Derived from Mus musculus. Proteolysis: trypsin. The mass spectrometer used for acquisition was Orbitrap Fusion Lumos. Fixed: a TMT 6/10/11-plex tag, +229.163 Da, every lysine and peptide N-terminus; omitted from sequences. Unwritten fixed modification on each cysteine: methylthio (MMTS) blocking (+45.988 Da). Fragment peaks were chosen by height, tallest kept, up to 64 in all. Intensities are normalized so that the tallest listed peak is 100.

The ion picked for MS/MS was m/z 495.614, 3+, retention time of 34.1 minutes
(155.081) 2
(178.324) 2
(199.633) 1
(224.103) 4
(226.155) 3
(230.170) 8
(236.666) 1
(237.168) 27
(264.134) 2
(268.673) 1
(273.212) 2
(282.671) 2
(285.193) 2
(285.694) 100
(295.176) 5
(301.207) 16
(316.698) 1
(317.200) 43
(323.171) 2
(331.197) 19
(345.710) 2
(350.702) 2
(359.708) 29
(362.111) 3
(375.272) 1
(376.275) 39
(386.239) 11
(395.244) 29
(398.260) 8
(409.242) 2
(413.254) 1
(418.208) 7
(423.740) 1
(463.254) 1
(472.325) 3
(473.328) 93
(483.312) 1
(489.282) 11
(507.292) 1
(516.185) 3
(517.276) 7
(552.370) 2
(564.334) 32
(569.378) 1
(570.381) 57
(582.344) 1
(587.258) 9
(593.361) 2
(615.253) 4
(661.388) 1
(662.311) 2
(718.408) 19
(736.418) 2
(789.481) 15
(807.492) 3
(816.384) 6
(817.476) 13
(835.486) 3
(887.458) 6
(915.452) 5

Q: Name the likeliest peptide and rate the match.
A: APPS(ph)PGVPPK
Match confidence: 0.99

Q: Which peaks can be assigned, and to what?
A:
155.081	internal PG
230.170	tag ion
237.168	y2^2
273.212	a1
285.694	y3^2
301.207	b1
362.111	internal PPS(ph)
376.275	y1
398.260	b2
473.328	y2
516.185	internal PPS(ph)PG
552.370	y3-H2O
564.334	b4-H3PO4
570.381	y3
615.253	internal PPS(ph)PGV
661.388	b5-H3PO4
662.311	b4
718.408	b6-H3PO4
816.384	b6
817.476	b7-H3PO4
887.458	a7
915.452	b7

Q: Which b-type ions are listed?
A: b1, b2, b4, b6 and b7.

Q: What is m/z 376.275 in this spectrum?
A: m/z 376.275 represents y1, namely the last residue (K), charge 1+.